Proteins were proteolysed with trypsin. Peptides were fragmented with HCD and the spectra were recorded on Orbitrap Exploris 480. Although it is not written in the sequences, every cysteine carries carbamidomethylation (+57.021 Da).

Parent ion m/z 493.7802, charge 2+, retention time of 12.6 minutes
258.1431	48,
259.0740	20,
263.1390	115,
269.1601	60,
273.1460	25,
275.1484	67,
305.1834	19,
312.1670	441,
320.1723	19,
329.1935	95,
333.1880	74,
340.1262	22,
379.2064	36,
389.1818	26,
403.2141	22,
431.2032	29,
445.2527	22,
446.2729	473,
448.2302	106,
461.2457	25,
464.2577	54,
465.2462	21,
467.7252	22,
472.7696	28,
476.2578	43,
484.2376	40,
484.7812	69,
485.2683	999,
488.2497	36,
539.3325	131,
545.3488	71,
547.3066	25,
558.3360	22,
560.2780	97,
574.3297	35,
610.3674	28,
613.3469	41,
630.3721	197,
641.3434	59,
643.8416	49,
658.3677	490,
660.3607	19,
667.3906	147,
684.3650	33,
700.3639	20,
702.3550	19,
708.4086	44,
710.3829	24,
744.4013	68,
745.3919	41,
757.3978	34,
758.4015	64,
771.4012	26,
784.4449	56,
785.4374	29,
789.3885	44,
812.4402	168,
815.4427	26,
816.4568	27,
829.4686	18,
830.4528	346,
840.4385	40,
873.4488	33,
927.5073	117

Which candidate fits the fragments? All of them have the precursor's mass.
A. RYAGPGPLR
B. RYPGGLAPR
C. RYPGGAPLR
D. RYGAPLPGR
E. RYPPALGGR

Option D: RYGAPLPGR. Count of matched b and y ions: 7 for A, 4 for B, 4 for C, 10 for D and 4 for E.

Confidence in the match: 0.99
Peak assignments: 273.1460: b5(2+); 312.1670: y3-17; 320.1723: b2; 329.1935: y3; 389.1818: internal YGAP; 431.2032: b4-17; 448.2302: b4; 485.2683: precursor-17(2+); 539.3325: y5; 610.3674: y6; 630.3721: a6; 641.3434: b6-17; 658.3677: b6; 667.3906: y7; 784.4449: a8; 812.4402: b8; 830.4528: y8